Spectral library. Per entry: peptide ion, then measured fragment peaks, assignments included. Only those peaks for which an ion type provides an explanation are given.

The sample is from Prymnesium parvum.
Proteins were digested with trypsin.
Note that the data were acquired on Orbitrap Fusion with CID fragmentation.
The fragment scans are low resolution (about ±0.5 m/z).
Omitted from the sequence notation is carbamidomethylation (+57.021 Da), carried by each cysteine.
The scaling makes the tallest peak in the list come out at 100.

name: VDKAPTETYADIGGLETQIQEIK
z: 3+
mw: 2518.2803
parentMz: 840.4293
peaks:
  371.3: 23  # y3-H2O or b7^2+
  389.3: 27  # y3
  517.3: 65  # y4
  630.4: 67  # y5
  631.3: 18  # y5 M+1
  758.5: 59  # y6
  769.4: 20  # y21^3+
  831.3: 84  # b16^2+
  859.5: 100  # y7
  872.5: 55  # b17-H2O^2+
  945.5: 40  # b18^2+
  988.6: 84  # y8
  1066.1: 27  # b20^2+
  1130.7: 33  # b21^2+
  1187.1: 37  # b22^2+
  1215.7: 77  # y11
  1216.7: 21  # y11 M+1
  1304.8: 18  # b12
Confidence in the match: 0.99